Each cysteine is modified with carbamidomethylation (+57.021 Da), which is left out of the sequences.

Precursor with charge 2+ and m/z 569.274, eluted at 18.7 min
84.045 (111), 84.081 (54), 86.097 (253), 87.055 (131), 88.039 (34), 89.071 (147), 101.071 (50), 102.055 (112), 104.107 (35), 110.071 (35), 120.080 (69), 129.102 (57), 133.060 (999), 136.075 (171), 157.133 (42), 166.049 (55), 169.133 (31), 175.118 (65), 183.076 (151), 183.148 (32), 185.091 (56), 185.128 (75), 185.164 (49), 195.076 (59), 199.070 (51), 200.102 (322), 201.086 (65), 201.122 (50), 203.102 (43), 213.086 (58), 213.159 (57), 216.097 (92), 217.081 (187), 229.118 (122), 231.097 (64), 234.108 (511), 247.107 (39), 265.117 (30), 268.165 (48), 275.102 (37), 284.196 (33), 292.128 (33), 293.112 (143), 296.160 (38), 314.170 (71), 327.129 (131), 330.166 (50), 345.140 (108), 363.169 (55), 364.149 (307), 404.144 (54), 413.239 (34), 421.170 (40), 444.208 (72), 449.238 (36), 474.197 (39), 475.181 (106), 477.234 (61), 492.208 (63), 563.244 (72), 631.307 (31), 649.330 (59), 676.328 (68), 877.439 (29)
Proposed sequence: AQYEALVETN, almost certain
Modified residues: none; Neutral mass: 1136.533 Da
Ion assignments:
133.060: y(1)
234.108: y(2)
200.102: b(2)
363.169: b(3)
492.208: b(4)
563.244: b(5)
676.328: b(6)
216.097: y(2)-H2O
217.081: y(2)-NH3
345.140: y(3)-H2O
444.208: y(4)-H2O
183.076: b(2)-NH3
474.197: b(4)-H2O
475.181: b(4)-NH3
157.133: AL-CO internal
185.128: AL internal
185.164: LV-CO internal
201.086: EA internal
201.122: VE-CO internal
203.102: ET-CO internal
213.086: ET-H2O internal
213.159: LV internal
229.118: VE internal
231.097: ET internal
265.117: YE-CO internal
275.102: YE-H2O internal
284.196: ALV internal
292.128: QY internal
293.112: YE internal
296.160: EAL-H2O internal
314.170: EAL internal
330.166: VET internal
364.149: YEA internal
413.239: EALV internal
421.170: QYE internal
477.234: YEAL internal
84.045: immonium E-H2O
86.097: immonium L/I
87.055: immonium N
101.071: immonium Q
102.055: immonium E
136.075: immonium Y

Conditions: The sample was prepared from Mus musculus. Cleaved with trypsin. MS2 spectra: HCD, acquired on Q Exactive.